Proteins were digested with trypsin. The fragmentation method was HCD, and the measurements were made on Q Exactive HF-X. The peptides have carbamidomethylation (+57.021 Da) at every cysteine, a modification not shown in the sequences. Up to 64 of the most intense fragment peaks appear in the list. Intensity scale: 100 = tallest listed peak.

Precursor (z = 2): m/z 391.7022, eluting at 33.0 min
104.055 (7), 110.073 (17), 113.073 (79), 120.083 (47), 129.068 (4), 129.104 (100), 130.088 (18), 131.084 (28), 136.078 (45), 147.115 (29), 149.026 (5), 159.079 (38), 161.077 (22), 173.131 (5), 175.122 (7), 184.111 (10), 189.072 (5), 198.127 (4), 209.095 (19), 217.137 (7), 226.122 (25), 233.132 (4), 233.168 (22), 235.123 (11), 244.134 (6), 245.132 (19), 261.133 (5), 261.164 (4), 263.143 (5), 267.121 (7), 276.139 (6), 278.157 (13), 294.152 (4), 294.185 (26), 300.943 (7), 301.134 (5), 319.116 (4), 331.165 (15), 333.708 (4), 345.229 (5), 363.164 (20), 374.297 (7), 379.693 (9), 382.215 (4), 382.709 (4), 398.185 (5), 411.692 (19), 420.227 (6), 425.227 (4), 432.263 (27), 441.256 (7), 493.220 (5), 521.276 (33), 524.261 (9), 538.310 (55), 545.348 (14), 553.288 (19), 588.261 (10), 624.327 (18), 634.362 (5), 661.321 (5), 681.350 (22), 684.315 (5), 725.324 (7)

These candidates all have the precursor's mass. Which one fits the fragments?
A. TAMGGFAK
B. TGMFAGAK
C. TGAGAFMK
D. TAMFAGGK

Final answer: C, TGAGAFMK. Compare the matched b and y ions: 2 for A, 4 for B, 7 for C and 2 for D.

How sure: very high, 99%
What each peak is: y1 at 147.115; y2 at 278.157; y3 at 425.227; y5 at 553.288; y6 at 624.327; y7 at 681.350; b2 at 159.079; y1-H2O at 129.104; y1-NH3 at 130.088; y2-NH3 at 261.133; a2 at 131.084; GAF internal at 276.139; immonium M at 104.055; immonium F at 120.083